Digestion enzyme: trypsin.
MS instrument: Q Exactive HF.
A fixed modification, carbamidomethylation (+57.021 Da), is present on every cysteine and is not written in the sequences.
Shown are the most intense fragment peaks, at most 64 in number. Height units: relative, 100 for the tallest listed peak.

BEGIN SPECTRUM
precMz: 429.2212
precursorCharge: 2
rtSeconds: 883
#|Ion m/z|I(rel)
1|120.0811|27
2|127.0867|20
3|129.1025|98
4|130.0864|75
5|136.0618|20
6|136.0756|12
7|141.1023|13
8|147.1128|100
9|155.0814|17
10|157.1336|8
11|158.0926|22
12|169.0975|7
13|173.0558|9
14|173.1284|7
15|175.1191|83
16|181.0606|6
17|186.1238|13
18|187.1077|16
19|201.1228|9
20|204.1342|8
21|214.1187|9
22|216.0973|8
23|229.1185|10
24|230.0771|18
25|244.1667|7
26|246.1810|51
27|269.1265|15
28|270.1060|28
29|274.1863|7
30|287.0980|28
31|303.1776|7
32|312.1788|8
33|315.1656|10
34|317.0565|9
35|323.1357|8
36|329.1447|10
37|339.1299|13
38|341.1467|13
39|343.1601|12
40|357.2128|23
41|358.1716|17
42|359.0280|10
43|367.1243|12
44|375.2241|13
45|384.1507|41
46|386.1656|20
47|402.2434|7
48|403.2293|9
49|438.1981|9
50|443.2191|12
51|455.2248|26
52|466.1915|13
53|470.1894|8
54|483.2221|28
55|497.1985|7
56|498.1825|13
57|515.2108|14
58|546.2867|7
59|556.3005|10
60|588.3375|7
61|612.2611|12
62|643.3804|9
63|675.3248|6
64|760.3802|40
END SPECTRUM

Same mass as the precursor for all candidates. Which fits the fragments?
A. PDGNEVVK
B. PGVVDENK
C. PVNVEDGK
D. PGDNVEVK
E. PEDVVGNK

D, that is, PGDNVEVK. For the b and y ions, the match counts are 7 for A, 3 for B, 3 for C, 10 for D and 2 for E.

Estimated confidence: 99%
Peak identities: [(147.1128, "y1"), (246.1810, "y2"), (375.2241, "y3"), (588.3375, "y5"), (760.3802, "y7"), (155.0814, "b2"), (270.1060, "b3"), (384.1507, "b4"), (483.2221, "b5"), (612.2611, "b6"), (129.1025, "y1-H2O"), (130.0864, "y1-NH3"), (357.2128, "y3-H2O"), (367.1243, "b4-NH3"), (466.1915, "b5-NH3"), (127.0867, "a2"), (455.2248, "a5"), (287.0980, "internal GDN"), (329.1447, "internal DNV"), (343.1601, "internal NVE"), (386.1656, "internal GDNV")]